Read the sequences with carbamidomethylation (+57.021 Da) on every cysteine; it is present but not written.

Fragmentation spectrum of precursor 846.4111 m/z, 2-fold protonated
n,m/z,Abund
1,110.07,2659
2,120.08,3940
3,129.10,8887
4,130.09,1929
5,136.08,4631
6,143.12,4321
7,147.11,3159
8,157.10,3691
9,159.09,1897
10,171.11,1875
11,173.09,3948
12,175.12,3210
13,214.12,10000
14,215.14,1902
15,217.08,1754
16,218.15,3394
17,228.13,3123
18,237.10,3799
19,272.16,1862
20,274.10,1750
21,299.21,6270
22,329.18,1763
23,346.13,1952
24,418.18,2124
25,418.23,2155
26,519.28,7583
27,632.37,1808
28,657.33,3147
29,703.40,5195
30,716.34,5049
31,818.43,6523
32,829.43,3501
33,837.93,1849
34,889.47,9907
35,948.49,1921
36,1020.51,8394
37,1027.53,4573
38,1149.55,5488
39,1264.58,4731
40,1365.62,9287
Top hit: GVGLTDEMADAITAEAK, probability 99%
Modified residues: none; Molecular formula: C70H118N18O28S; Error: -0.4 ppm; Share of listed intensity explained: 67%; Backbone bonds with an ion: 13 of 16; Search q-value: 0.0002; Species: Trypanosoma brucei; Precursor neutral mass: 1690.808 Da; Stretches of unproven order: G1-V2, A11-I12, A14-E15
Peak annotations: 214.12: b3, 889.47: y9, 1365.62: y13, 129.10: a2, 1020.51: y10, 519.28: y5, 818.43: y8, 1149.55: y11, 703.40: y7, 1264.58: y12, 143.12: GL-CO internal, 173.09: TA internal, 157.10: b2, 218.15: y2, 147.11: y1, 418.23: y4, 346.13: TDE internal, 130.09: y1-NH3, 215.14: LT internal, 171.11: GL internal, 272.16: GLT internal, 329.18: y3-H2O, 217.08: TD internal

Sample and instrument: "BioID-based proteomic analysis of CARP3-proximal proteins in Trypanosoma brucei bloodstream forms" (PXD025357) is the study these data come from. Biological source: Trypanosoma brucei. Cleaved with trypsin. The instrument in this experiment was Q Exactive. The software merged each recognised isotope cluster into one peak at charge 1.